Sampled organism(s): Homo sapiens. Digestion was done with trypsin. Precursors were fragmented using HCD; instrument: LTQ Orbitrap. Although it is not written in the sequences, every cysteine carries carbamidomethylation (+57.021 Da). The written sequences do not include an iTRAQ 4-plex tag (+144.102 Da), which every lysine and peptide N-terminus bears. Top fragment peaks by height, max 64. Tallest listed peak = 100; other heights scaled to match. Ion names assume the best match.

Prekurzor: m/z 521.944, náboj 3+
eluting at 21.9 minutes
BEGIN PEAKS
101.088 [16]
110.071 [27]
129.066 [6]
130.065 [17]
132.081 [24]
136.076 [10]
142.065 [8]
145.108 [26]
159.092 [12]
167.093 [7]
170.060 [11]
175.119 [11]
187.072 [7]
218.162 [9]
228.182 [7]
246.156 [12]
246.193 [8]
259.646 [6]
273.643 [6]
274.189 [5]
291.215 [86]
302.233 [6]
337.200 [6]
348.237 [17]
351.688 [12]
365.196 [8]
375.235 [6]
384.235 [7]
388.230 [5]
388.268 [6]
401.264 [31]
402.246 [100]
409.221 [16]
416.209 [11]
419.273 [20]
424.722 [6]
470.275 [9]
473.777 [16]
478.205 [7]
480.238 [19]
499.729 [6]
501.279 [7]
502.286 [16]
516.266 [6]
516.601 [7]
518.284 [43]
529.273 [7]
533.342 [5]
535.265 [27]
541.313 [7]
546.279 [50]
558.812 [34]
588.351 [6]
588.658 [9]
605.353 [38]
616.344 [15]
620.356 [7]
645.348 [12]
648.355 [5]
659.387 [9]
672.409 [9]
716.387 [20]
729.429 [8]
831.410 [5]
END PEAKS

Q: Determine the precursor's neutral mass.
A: (m/z − 1.00728) × 3 = 1562.810 Da.

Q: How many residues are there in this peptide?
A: 10 residues long.

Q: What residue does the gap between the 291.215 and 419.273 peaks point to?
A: That is a gap of 128.058, so it matches glutamine (Q) (residue mass 128.059).

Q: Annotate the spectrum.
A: {"y2-NH3": 402.25, "y1": 291.22, "b3": 546.28, "a3": 518.28, "y3": 605.35, "y2-H2O": 401.26, "imm. H": 110.07, "intact tag": 145.11, "y4-NH3": 716.39, "y2": 419.27, "b7^2": 480.24, "b2": 409.22, "imm. W": 159.09, "b5^2": 351.69, "b1": 246.16, "b4": 645.35, "b6^2": 416.21, "imm. Y": 136.08, "a1": 218.16, "prec-NH3^3 13C": 516.60, "int GE": 187.07, "b3^2": 273.64, "prec-NH3^3": 516.27, "y1-NH3": 274.19, "b6": 831.41}

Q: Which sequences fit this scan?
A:
#1 TYHVGEQWQK (confident)